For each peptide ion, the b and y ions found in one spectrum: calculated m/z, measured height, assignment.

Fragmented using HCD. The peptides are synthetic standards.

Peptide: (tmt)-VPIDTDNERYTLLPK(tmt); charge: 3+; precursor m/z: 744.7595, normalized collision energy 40
237.168	2 = y2^2
329.239	75 = b1
376.276	21 = y1
426.291	3 = b2
473.328	100 = y2
539.375	7 = b3
560.358	10 = y7^2
586.413	14 = y3
624.879	2 = y8^2
635.335	2 = b9^2
654.402	18 = b4
681.901	28 = y9^2
699.497	5 = y4
739.414	2 = y10^2
755.450	2 = b5
767.391	1 = b11^2
789.938	24 = y11^2
800.544	7 = y5
823.933	2 = b12^2
847.452	4 = y12^2
870.477	10 = b6
903.994	3 = y13^2
952.520	41 = y14^2
963.608	7 = y6
984.520	4 = b7
1113.562	3 = b8
1362.794	1 = y9
1432.727	3 = b10
1578.869	1 = y11

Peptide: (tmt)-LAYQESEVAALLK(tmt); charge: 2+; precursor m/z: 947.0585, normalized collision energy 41
343.254	95 = b1
376.276	79 = y1
414.291	100 = b2
489.360	46 = y2
577.355	50 = b3
602.444	29 = y3
673.481	27 = y4
705.413	42 = b4
744.518	28 = y5
834.456	35 = b5
843.586	13 = y6
921.488	22 = b6
972.629	4 = y7
1050.531	58 = b7
1059.661	10 = y8
1149.599	29 = b8
1188.704	5 = y9
1220.636	29 = b9
1291.673	19 = b10
1316.762	3 = y10
1404.757	5 = b11
1479.826	3 = y11
1517.841	2 = b12
1550.863	3 = y12

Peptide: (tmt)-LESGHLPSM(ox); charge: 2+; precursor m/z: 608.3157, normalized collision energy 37
166.053	21 = y1
253.085	40 = y2
343.254	7 = b1
350.138	57 = y3
377.208	30 = b5^2
433.750	4 = b6^2
463.222	5 = y4
472.297	13 = b2
482.277	2 = b7^2
559.329	11 = b3
616.350	71 = b4
753.409	100 = b5
866.493	22 = b6